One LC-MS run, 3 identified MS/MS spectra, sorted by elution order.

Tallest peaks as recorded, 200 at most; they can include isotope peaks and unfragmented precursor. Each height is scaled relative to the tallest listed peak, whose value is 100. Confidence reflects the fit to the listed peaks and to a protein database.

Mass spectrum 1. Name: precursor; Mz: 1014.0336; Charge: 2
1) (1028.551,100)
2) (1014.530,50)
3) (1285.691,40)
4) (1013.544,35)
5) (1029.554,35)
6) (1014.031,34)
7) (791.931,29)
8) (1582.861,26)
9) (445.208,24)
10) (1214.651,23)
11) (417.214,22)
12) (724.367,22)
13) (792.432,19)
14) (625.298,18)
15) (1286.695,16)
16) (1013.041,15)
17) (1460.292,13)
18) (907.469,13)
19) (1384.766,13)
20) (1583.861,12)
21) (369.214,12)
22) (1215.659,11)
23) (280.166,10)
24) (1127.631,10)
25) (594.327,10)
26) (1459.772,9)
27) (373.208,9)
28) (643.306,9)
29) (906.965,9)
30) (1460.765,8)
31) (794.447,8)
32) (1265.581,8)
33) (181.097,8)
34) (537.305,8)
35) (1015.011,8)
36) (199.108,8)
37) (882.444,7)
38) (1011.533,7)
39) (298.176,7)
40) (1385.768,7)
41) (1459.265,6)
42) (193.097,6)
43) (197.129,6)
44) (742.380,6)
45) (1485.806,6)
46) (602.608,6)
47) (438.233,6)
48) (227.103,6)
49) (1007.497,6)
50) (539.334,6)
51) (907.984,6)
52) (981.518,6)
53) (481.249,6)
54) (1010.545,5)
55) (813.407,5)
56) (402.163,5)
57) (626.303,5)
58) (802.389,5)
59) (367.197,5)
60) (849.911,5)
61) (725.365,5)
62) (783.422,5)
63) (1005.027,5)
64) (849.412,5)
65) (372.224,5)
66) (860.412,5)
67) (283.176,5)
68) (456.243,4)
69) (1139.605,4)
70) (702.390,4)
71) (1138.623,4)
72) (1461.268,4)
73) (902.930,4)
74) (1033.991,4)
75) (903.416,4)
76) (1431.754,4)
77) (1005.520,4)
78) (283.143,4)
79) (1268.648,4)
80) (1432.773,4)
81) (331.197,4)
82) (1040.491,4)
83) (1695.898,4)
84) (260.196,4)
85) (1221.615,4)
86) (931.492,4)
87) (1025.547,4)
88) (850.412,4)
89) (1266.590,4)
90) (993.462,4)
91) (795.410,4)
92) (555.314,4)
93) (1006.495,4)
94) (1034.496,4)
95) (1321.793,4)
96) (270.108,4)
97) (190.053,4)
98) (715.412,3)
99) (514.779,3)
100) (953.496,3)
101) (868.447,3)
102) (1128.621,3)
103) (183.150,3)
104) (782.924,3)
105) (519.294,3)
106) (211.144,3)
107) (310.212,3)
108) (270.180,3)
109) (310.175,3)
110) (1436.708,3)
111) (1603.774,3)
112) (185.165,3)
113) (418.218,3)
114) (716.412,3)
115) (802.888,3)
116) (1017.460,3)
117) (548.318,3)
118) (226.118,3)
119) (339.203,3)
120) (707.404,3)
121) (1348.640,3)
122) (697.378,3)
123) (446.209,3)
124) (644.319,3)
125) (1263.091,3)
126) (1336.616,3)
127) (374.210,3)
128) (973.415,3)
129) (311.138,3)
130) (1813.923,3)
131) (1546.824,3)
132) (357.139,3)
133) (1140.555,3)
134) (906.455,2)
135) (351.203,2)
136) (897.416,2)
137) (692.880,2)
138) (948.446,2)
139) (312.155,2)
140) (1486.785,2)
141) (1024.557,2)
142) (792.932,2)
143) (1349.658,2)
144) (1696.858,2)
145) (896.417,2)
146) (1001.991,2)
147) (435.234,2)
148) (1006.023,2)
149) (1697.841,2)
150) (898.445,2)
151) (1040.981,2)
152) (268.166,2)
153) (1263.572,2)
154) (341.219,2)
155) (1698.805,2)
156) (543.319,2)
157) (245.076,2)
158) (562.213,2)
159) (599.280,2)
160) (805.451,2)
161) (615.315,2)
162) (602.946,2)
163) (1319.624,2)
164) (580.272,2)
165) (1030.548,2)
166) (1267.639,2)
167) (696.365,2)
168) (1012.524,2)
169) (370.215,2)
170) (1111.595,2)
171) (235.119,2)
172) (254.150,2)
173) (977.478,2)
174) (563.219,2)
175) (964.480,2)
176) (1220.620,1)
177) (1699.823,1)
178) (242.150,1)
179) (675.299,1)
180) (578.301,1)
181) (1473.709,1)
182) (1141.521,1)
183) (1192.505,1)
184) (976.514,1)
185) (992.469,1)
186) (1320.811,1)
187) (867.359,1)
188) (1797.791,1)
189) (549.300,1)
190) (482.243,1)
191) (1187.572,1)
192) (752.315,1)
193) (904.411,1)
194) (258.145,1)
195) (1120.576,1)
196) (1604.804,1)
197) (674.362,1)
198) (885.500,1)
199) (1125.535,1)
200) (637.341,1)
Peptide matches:
#1 [Gln->pyro-Glu]-QIGYPTVASVPHSIINGYK (0.99)
Matched intensity: 60%
Observed mass: 2026.053 Da
Peak annotations:
mz,ion
181.097,internal PT-H2O
197.129,a(2)
199.108,internal PT
235.119,internal PH
254.150,a(3)
258.145,internal VAS
280.166,internal PTV-H2O
298.176,internal PTV
310.175,y(2)
341.219,internal IIN
367.197,y(3)
369.214,internal PTVA
370.215,internal PTVA isotope
417.214,a(4)
418.218,a(4) isotope
435.234,internal PHSI
445.208,b(4)
446.209,b(4) isotope
456.243,internal PTVAS
481.249,y(4)
514.779,y(9) 2+
548.318,internal PHSII
555.314,y(10)-H2O 2+
594.327,y(5)
615.315,a(6)
625.298,b(6)-H2O
626.303,b(6)-H2O isotope
643.306,b(6)
692.880,y(13) 2+
707.404,y(6)
724.367,b(7)-H2O
725.365,b(7)-H2O isotope
742.380,b(7)
782.924,y(15)-H2O 2+
783.422,y(15)-NH3 2+
791.931,y(15) 2+
792.432,y(15) 2+ isotope
792.932,y(15) 2+ 2nd isotope
794.447,y(7)
795.410,b(8)-H2O
813.407,b(8)
882.444,b(9)-H2O
931.492,y(8)
981.518,b(10)-H2O
1005.027,parent-H2O 2+
1005.520,parent-H2O 2+ isotope
1006.023,parent-H2O 2+ 2nd isotope
1010.545,y(9)-H2O
1011.533,y(9)-NH3
1014.031,parent 2+
1014.530,parent 2+ isotope
1028.551,y(9)
1029.554,y(9) isotope
1030.548,y(9) 2nd isotope
1127.631,y(10)
1214.651,y(11)
1215.659,y(11) isotope
1268.648,y(12)-NH3
1285.691,y(12)
1286.695,y(12) isotope
1384.766,y(13)
1385.768,y(13) isotope
1485.806,y(14)
1546.824,b(15)
1582.861,y(15)
1583.861,y(15) isotope

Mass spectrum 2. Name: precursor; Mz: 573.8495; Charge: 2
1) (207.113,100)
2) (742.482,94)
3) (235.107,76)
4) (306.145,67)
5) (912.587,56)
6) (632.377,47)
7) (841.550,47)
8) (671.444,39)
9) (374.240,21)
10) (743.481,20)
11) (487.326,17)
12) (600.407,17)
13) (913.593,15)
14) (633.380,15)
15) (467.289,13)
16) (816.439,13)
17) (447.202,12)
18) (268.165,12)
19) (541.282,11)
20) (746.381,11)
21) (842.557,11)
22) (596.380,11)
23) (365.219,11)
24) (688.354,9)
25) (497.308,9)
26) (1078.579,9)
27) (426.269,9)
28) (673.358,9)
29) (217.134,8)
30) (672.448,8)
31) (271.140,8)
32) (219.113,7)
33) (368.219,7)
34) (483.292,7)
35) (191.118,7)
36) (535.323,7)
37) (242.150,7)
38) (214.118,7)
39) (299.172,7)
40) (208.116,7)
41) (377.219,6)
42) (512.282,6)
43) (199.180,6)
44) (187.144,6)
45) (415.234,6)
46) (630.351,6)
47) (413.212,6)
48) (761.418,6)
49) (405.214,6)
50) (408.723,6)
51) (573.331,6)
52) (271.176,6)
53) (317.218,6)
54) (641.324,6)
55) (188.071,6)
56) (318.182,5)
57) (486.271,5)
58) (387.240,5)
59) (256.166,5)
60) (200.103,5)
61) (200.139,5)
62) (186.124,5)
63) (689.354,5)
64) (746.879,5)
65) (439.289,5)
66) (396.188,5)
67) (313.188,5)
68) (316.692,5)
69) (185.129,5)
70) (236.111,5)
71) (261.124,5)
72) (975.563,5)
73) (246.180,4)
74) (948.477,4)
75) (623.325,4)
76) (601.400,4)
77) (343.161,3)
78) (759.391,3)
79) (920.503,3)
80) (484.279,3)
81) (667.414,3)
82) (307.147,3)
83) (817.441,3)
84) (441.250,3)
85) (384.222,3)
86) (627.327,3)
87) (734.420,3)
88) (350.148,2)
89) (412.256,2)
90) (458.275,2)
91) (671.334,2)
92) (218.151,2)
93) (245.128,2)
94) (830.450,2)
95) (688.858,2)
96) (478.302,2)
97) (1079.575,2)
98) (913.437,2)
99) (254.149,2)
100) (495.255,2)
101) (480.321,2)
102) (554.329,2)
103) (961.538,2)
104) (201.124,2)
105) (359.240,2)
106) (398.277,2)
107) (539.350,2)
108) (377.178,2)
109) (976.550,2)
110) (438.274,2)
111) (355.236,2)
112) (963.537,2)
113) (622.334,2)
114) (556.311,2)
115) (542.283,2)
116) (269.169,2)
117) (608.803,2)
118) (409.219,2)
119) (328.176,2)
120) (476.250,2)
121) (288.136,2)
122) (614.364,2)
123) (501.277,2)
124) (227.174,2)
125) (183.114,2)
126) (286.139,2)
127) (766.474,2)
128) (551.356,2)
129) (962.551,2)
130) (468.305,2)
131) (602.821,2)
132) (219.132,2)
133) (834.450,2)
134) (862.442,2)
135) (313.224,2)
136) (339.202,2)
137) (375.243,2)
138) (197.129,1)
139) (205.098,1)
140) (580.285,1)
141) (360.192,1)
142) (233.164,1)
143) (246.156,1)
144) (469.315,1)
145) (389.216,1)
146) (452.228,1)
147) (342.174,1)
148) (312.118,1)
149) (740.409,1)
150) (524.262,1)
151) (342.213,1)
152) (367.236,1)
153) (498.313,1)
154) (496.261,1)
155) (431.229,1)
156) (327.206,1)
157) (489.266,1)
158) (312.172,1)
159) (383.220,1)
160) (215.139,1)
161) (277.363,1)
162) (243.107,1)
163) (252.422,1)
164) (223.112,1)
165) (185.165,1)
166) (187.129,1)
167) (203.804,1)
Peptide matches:
#1 SFAVAALLGAVK (0.99)
Matched intensity: 56%
Observed mass: 1145.684 Da
Peak annotations:
mz,ion
185.129,internal AL
191.118,internal FA-CO
199.180,internal LL-CO
207.113,a(2)
208.116,a(2) isotope
219.113,internal FA
227.174,internal LL
235.107,b(2)
236.111,b(2) isotope
242.150,internal AVA
246.180,y(2)
256.166,internal AAL
288.136,b(3)-H2O
306.145,b(3)
307.147,b(3) isotope
313.188,internal AVAA
317.218,y(3)
318.182,internal FAV
355.236,internal VAAL
374.240,y(4)
375.243,y(4) isotope
377.219,a(4)
389.216,internal FAVA
405.214,b(4)
476.250,b(5)
487.326,y(5)
600.407,y(6)
671.444,y(7)
672.448,y(7) isotope
742.482,y(8)
743.481,y(8) isotope
841.550,y(9)
842.557,y(9) isotope
912.587,y(10)
913.593,y(10) isotope

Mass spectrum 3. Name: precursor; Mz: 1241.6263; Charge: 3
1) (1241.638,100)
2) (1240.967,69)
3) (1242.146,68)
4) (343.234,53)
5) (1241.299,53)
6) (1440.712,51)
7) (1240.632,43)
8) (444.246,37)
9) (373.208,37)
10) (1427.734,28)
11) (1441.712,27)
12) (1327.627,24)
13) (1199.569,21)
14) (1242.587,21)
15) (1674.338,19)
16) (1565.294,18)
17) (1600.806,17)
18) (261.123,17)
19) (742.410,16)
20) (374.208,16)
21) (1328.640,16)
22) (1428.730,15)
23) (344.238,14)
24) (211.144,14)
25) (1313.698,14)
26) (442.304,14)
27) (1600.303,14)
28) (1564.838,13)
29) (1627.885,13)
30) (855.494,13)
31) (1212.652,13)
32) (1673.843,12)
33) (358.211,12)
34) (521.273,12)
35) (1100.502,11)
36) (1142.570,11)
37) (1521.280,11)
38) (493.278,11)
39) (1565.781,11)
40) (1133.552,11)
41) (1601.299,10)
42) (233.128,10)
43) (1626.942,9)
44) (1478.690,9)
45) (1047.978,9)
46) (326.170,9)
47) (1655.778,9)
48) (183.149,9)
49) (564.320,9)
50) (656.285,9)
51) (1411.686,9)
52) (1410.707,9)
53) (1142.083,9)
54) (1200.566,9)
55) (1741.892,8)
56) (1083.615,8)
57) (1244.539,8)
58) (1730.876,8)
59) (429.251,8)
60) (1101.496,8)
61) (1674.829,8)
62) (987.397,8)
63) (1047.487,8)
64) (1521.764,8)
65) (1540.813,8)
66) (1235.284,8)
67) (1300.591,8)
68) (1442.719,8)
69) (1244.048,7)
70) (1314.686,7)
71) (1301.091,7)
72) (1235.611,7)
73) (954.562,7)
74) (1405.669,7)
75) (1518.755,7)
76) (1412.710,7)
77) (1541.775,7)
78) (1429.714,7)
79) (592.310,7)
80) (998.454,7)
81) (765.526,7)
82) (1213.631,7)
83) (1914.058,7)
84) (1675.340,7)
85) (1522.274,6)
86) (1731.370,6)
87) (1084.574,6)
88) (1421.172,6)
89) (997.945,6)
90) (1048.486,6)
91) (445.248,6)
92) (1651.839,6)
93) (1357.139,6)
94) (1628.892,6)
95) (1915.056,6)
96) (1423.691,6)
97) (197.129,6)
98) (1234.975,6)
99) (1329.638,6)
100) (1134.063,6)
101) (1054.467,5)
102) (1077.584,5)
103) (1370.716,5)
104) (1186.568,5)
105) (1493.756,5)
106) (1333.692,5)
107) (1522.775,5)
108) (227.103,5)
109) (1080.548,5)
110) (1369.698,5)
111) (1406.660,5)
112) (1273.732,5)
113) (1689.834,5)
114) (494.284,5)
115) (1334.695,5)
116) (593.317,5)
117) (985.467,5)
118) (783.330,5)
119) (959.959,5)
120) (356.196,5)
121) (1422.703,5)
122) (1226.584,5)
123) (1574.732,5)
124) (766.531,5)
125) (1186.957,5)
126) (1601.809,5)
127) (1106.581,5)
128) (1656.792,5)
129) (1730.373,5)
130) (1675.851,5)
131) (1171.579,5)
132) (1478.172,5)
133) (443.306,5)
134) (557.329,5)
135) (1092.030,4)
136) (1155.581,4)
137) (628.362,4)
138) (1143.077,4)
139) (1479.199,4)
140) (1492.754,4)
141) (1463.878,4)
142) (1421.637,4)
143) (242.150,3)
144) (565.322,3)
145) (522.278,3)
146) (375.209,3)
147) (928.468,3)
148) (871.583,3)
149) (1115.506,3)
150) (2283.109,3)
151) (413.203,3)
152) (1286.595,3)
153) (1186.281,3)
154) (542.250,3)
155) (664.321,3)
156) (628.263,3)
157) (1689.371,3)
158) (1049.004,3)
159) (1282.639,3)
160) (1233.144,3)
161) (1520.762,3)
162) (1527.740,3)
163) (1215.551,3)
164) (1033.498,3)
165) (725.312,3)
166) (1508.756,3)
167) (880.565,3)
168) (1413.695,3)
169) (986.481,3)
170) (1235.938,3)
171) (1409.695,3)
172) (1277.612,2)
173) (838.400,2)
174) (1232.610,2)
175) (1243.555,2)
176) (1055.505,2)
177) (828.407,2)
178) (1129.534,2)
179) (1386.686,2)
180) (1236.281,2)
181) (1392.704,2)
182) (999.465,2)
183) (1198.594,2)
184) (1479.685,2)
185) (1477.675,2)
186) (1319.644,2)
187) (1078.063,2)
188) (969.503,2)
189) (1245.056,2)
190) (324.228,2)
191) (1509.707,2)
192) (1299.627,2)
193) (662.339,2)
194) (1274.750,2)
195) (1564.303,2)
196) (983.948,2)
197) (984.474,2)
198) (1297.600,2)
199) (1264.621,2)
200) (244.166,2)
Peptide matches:
#1 NEDSTVHGFLVQLPLDSENSINTEEVINAIAPEK (0.99)
Matched intensity: 35%
Observed mass: 3721.857 Da
Peak annotations:
mz,ion
183.149,internal LP-CO
211.144,internal LP
227.103,internal PE
242.150,internal QL
324.228,internal LPL
326.170,internal PLD
373.208,y(3)
374.208,y(3) isotope
375.209,y(3) 2nd isotope
413.203,internal PLDS
444.246,y(4)
445.248,y(4) isotope
542.250,b(10)-NH3 2+
557.329,y(5)
628.263,b(6)-H2O
628.362,y(6)
656.285,internal PLDSEN
664.321,b(12) 2+
742.410,y(7)
783.330,b(7)
855.494,y(8)
954.562,y(9)
1083.615,y(10)
1092.030,b(20) 2+
1100.502,b(10)
1101.496,b(10) isotope
1133.552,y(21)-NH3 2+
1134.063,y(21)-NH3 2+ isotope
1142.083,y(21) 2+
1171.579,a(11)
1198.594,y(22) 2+
1199.569,b(11)
1200.566,b(11) isotope
1212.652,y(11)
1299.627,a(12)
1313.698,y(12)
1327.627,b(12)
1328.640,b(12) isotope
1329.638,b(12) 2nd isotope
1410.707,y(13)-NH3
1412.710,a(13)
1422.703,b(13)-H2O
1423.691,b(13)-NH3
1427.734,y(13)
1428.730,y(13) isotope
1440.712,b(13)
1441.712,b(13) isotope
1442.719,b(13) 2nd isotope
1520.762,b(14)-NH3
1540.813,y(14)
1574.732,b(29)-H2O 2+
1627.885,y(15)
1628.892,y(15) isotope
1673.843,y(31)-H2O 2+
1674.338,y(31)-H2O 2+ isotope
1674.829,y(31)-H2O 2+ 2nd isotope
1675.340,y(31)-H2O 2+ 3rd isotope
1741.892,y(16)
2283.109,y(21)

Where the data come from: Taxonomy: Homo sapiens. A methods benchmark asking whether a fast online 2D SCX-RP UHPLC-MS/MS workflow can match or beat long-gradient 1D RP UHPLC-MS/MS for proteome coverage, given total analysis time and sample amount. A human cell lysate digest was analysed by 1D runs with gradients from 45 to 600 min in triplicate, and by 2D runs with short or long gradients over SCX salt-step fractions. Sample details: run type: fraction series; material: cell lysate tryptic digest; method: 2D SCX-RP UHPLC-MS/MS, long gradients; fraction: SCX 50 mM salt step. Acquired with HCD fragmentation.